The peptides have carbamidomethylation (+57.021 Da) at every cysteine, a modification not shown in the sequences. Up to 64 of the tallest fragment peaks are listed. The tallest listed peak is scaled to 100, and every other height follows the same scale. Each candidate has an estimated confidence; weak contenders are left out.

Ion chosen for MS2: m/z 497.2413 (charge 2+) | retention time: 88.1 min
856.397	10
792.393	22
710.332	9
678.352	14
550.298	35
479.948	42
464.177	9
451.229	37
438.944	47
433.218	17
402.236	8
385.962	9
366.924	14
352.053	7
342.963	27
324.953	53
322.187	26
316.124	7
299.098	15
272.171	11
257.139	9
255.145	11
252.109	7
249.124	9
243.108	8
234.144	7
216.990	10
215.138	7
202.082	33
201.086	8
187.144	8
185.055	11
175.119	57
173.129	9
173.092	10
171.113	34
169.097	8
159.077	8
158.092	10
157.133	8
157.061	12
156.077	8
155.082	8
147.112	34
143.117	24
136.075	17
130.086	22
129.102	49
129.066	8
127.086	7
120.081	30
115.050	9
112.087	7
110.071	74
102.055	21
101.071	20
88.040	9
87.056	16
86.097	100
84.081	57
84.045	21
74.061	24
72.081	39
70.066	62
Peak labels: 72.08 = immonium V | 84.05 = immonium E-H2O | 87.06 = immonium N | 101.07 = immonium Q | 102.06 = immonium E | 112.09 = immonium R-NH3 | 120.08 = immonium F | 158.09 = y1-NH3 | 175.12 = y1 | 185.06 = b2-NH3 | 202.08 = b2 | 299.10 = b3-NH3 | 316.12 = b3 | 322.19 = y2 | 433.22 = y3-H2O | 451.23 = y3 | 550.30 = y4 | 678.35 = y5 | 792.39 = y6
Match: SNNQVEFR
Confidence: almost certain
PTMs: none; Monoisotopic mass: 992.4676 Da; Matched intensity: 32%; Bond coverage: 6 of 7; Protein: Low density lipoprotein receptor-related protein associated protein 1 (lrpap1, Q7ZW96); Neutral mass: 992.468 Da; Residues the ladder does not order: S1-N2

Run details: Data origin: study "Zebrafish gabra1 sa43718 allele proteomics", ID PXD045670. Taxon: Danio rerio. Conditions of this sample: material: whole brain homogenate. Protease: trypsin. Instrument used: Q Exactive.